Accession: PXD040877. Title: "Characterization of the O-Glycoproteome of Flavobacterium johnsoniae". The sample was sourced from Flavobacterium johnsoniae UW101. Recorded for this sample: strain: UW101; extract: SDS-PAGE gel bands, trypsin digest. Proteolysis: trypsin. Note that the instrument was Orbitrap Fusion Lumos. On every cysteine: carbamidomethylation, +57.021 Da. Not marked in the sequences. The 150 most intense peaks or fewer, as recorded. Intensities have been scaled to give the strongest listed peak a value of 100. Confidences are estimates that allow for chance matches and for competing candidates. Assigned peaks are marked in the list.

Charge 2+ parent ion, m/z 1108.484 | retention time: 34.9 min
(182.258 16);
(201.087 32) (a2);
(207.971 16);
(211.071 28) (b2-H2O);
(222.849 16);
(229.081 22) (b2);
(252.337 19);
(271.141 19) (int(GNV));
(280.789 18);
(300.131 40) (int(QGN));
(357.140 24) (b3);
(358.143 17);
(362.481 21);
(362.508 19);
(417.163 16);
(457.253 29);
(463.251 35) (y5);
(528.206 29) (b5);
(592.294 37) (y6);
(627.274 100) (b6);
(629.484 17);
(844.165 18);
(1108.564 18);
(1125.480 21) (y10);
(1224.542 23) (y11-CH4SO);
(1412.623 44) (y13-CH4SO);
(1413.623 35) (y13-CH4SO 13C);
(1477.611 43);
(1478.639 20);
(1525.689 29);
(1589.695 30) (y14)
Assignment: (+42.01)-DAQGNVLSTYEM(+15.99)QEEGGTTK (prob. 40%)
Neutral mass: 2214.953 Da